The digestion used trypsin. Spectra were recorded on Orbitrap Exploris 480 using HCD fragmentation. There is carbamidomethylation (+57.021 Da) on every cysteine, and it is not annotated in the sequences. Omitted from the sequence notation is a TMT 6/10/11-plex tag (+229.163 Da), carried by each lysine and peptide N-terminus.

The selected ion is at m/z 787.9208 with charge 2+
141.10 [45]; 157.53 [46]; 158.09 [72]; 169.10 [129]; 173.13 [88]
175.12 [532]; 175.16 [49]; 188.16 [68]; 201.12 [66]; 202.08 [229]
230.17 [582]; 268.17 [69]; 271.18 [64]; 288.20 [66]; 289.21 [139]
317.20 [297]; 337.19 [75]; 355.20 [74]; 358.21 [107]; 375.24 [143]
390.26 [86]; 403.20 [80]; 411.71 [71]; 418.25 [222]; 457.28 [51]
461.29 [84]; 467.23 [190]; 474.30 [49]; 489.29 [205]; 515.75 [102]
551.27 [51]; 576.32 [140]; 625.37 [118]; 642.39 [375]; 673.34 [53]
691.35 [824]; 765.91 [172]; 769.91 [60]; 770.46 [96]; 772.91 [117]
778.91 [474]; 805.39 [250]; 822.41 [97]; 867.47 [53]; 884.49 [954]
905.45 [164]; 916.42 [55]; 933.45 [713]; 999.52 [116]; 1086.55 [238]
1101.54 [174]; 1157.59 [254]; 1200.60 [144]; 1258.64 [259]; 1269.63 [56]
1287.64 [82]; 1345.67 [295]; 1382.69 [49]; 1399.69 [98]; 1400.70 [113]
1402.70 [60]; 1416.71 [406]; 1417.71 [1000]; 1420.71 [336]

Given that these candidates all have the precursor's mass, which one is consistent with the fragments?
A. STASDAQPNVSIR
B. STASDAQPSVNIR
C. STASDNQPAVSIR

Select C (STASDNQPAVSIR). Tally of matched b and y ions: 18 for A, 14 for B and 20 for C.

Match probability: 99%
Marked peaks:
175.12,y1 +R
288.20,y2 +I
375.24,y3 +S
474.30,y4 +V
642.39,y6 +PA
884.49,y8 +NQ
999.52,y9 +D
1086.55,y10 +S
1157.59,y11 +A
1258.64,y12 +T
317.20,b1 +S
418.25,b2 +T
489.29,b3 +A
576.32,b4 +S
691.35,b5 +D
805.39,b6 +N
933.45,b7 +Q
1101.54,b9 +PA
1200.60,b10 +V
1287.64,b11 +S
158.09,y1-NH3
271.18,y2-NH3
358.21,y3-NH3
457.28,y4-NH3
625.37,y6-NH3
867.47,y8-NH3
673.34,b5-H2O
916.42,b7-NH3
1269.63,b11-H2O
289.21,a1
390.26,a2
461.29,a3
905.45,a7
778.91,prec-H2O^2+
141.10,PA-CO internal
169.10,PA internal
173.13,SI-CO internal
201.12,SI internal
268.17,PAV internal
355.20,PAVS internal
230.17,tag ion